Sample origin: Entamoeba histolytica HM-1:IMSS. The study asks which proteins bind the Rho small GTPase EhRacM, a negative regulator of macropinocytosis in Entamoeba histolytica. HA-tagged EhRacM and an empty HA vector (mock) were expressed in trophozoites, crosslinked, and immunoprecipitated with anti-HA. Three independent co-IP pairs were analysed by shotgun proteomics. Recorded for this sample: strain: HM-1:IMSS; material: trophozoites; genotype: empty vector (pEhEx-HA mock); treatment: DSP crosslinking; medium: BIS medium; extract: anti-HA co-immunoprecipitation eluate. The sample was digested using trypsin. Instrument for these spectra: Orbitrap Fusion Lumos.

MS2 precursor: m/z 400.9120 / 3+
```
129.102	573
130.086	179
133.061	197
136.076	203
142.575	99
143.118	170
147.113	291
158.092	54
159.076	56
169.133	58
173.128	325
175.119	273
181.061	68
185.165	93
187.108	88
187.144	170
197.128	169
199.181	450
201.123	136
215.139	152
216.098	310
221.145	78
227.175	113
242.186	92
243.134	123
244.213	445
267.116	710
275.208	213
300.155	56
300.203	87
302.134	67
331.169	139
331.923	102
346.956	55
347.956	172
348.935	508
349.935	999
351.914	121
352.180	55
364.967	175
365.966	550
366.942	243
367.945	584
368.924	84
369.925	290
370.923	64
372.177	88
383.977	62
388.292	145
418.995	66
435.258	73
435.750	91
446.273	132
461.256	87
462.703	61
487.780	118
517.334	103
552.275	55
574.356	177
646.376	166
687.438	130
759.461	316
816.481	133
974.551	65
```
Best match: LLSQLEEIKK [99%]
Modified residues: none
Calculated monoisotopic mass: 1199.7125 Da
Share of listed intensity explained: 24%
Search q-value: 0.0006
Protein: Uncharacterized protein (EHI_124510, C4LZI7)
Organism: Entamoeba histolytica
Observed mass: 1199.714 Da
Order not shown by the fragments: S3-Q4
Marked peaks: {"y1-H2O": 129.102, "a2": 199.181, "y6": 759.461, "y1": 147.113, "y2": 275.208, "y1-NH3": 130.086, "y5": 646.376, "y3": 388.292, "y8++": 487.780, "b2": 227.175, "y4": 517.334, "y7-NH3++": 435.750, "y7-H2O++": 435.258, "y8": 974.551}